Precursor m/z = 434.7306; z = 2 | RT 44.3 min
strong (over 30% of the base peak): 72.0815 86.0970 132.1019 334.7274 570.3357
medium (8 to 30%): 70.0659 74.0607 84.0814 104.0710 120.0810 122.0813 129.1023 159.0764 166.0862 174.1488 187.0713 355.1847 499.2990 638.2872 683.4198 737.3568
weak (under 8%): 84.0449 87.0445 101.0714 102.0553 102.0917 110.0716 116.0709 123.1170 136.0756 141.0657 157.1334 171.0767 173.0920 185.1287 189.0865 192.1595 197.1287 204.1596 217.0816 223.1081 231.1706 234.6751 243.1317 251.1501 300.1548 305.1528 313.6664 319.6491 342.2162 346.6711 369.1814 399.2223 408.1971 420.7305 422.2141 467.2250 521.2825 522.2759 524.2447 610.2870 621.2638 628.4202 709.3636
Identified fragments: 72.0815 imm(V), 74.0607 a1, 86.0970 imm(L/I), 110.0716 imm(H), 132.1019 y1, 189.0865 a2, 217.0816 b2, 231.1706 y2, 251.1501 IH internal, 319.6491 b6(2+), 369.1814 b7(2+), 408.1971 HGNV internal, 422.2141 IHGN internal, 467.2250 b4, 524.2447 b5, 621.2638 b6-17, 638.2872 b6, 709.3636 a7, 737.3568 b7
Ranking:
1) TDIHGNVL (prob. 0.95)
PTMs: none; Elemental formula: C37H61N11O13; Calculated mass: 867.4450 Da; Precursor error: +1.9 ppm; Matched intensity: 43%; Cleavages seen: 5 of 7; From protein: 3'(2'),5'-bisphosphate nucleotidase 1 (BPNT1, O95861); Residues: 263-270; Measured neutral mass: 867.447 Da

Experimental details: Biological source: Homo sapiens. The study asks how the aminopeptidase ERAP2 shapes the peptide repertoire presented by HLA-B*40:02, an MHC class I allele linked to ankylosing spondylitis. HLA-B*40:02-bound peptides from wild-type and CRISPR ERAP2-knockout C1R-B*40:02 transfectant cells were compared by label-free quantitative LC-MS/MS, with three independent preparations per cell line. Recorded for this sample: strain: HMy2.C1R transfected with HLA-B*40:02; material: B lymphoblastoid cells; extract: HLA class I-bound peptides (W6/32 immunoaffinity, acid elution). The peptides were not produced by a protease digestion step. The measurements used Q Exactive as the mass spectrometer and HCD for fragmentation.